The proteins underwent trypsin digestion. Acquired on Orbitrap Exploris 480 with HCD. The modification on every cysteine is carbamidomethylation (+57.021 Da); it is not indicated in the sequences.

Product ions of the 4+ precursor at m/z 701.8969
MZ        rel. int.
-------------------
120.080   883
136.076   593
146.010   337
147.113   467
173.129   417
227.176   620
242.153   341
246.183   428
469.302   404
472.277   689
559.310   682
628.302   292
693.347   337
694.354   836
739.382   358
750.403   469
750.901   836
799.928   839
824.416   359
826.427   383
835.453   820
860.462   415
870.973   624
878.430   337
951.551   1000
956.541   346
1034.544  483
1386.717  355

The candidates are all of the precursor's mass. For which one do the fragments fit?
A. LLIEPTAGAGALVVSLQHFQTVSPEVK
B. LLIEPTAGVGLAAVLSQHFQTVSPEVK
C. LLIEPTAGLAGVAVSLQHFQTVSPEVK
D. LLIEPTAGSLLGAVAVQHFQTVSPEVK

Option B, LLIEPTAGVGLAAVLSQHFQTVSPEVK. Matches among the b and y ions: 9 for A, 13 for B, 10 for C and 7 for D.

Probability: 99%
Peak labels: 120.080 (Imm-F), 147.113 (y1), 227.176 (b2), 246.183 (y2), 469.302 (b4), 472.277 (y4), 559.310 (y5), 750.403 (y13++), 750.901 (y13++ M+1), 799.928 (y14++), 835.453 (y15++), 870.973 (y16++), 951.551 (b10), 1034.544 (y9), 1386.717 (y12)